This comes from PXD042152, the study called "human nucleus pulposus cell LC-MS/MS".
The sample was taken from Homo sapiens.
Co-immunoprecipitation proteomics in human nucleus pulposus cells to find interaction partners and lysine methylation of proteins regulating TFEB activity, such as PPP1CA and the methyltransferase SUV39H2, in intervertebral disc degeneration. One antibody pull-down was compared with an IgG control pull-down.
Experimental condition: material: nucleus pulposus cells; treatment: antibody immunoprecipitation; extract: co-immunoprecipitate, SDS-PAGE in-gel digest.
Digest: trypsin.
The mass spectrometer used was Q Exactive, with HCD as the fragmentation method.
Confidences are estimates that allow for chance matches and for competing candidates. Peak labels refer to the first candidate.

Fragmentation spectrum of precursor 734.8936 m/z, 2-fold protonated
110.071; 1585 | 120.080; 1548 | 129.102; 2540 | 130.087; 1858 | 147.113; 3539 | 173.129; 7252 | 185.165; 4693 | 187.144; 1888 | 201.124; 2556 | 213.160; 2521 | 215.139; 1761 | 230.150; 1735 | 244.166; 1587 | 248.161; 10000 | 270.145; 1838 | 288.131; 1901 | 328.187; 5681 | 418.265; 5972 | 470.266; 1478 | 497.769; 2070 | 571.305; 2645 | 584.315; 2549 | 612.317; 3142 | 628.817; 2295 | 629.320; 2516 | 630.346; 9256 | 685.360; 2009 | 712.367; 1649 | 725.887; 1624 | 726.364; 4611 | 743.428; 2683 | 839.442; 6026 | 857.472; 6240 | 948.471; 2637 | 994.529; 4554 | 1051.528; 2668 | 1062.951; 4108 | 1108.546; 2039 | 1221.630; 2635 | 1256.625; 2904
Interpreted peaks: 147.113 y1; 248.161 y2; 418.265 y4; 630.346 y6; 743.428 y7; 857.472 y8; 994.529 y9; 497.769 y9^2+; 571.305 y10^2+; 1256.625 y11; 628.817 y11^2+; 685.360 y12^2+; 213.160 b2; 328.187 b3; 612.317 b5; 726.364 b6; 839.442 b7; 1051.528 b9; 1108.546 b10; 1221.630 b11; 129.102 y1-18; 130.087 y1-17; 230.150 y2-18; 185.165 a2; 584.315 a5; 725.887 prec-18^2+; 187.144 int(IT-28); 215.139 int(IT); 110.071 imm(H); 120.080 imm(F); 629.320 y11^2+ M+1
Best hit: VLDFHNLPDGITK (high, 99%)
Modified residues: none
Formula: C67H105N17O20
Monoisotopic mass: 1467.7722 Da
Error: +0.3 ppm
Source protein: Collagen alpha-1(V) chain (COL5A1, P20908)
Position in protein: 45-57
Precursor neutral mass: 1467.773 Da